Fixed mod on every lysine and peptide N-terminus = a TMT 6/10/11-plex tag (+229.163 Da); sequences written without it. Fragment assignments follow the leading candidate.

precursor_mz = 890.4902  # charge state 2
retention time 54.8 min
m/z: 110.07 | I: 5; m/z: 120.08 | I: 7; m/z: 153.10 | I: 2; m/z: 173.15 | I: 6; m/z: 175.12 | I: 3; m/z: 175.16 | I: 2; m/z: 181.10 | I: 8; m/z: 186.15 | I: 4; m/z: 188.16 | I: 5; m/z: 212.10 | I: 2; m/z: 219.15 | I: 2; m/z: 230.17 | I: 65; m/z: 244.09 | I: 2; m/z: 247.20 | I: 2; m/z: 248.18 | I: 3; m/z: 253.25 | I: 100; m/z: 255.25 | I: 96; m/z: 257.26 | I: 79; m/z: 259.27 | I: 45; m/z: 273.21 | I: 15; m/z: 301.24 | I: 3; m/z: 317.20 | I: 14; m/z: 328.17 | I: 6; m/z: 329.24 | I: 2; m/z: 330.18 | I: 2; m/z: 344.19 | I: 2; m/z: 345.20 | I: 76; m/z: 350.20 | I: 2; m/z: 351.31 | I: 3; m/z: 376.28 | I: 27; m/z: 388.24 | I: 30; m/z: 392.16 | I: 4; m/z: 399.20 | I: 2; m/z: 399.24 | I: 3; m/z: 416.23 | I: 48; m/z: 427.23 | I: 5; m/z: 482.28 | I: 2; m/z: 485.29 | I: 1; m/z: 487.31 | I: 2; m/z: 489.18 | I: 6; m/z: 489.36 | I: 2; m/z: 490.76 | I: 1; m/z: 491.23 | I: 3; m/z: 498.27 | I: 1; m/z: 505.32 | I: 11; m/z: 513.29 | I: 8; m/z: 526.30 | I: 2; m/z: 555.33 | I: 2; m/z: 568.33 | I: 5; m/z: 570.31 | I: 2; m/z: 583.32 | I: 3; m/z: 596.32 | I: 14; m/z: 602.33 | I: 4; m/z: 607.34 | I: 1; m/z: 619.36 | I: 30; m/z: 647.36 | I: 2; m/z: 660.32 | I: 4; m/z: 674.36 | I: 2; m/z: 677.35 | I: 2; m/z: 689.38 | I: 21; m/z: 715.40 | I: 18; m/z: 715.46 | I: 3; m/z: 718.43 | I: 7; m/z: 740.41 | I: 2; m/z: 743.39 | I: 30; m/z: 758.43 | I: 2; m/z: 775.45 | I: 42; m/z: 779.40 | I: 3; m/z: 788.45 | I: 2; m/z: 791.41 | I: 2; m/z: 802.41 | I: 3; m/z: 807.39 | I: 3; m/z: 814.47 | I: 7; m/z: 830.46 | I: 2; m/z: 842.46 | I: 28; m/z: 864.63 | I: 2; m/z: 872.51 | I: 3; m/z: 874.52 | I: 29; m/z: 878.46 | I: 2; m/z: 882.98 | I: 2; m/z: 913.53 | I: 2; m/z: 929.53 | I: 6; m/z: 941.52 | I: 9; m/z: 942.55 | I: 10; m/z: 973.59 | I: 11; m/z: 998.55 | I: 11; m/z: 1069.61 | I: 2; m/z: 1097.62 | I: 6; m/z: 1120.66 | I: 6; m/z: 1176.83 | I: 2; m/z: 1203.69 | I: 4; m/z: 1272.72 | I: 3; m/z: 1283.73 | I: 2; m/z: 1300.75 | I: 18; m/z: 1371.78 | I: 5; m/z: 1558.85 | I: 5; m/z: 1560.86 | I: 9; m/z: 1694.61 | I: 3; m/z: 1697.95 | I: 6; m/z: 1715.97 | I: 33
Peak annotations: y1+ (376.28) | y2+ (505.32) | y3+ (619.36) | y4+ (718.43) | y5+ (775.45) | y6+ (874.52) | y7+ (973.59) | y8+ (1120.66) | b1+ (345.20) | b2+ (416.23) | b3+ (513.29) | b4+ (660.32) | b5+ (807.39) | y2-H2O+ (487.31) | y3-NH3+ (602.33) | y5-NH3+ (758.43) | y9-CH4SO+ (1203.69) | y10-CH4SO+ (1300.75) | y10-NH3++ (674.36) | y11-CH4SO+ (1371.78) | b4-CH4SO+ (596.32) | b5-CH4SO+ (743.39) | b6-CH4SO+ (842.46) | b7-CH4SO+ (941.52) | b8-CH4SO+ (998.55) | b9-CH4SO+ (1097.62) | a1+ (317.20) | a2+ (388.24) | a3+ (485.29) | a5+ (779.40) | int. PM(+15.99)F (392.16) | int. PM(+15.99)FV (491.23) | imm F (120.08) | whole tag (230.17)
Top candidate: DAPM(+15.99)FVVGVNEK
Est. probability: 0.99
Mods: oxidation on M4 | Molecular formula: C74[13C]8H132N16[15N]2O23S | Calculated monoisotopic mass: 1778.9643 Da | Precursor error: +0.9 ppm | Intensity explained: 49% | Bond coverage: 11 of 11 | Neutral mass: 1778.966 Da

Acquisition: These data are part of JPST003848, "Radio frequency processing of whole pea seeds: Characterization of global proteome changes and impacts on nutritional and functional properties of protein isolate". Organism of origin: Lathyrus oleraceus subsp. oleraceus. Experimental condition: material: seed protein isolate. Proteolysis: trypsin. Data acquired on Q Exactive.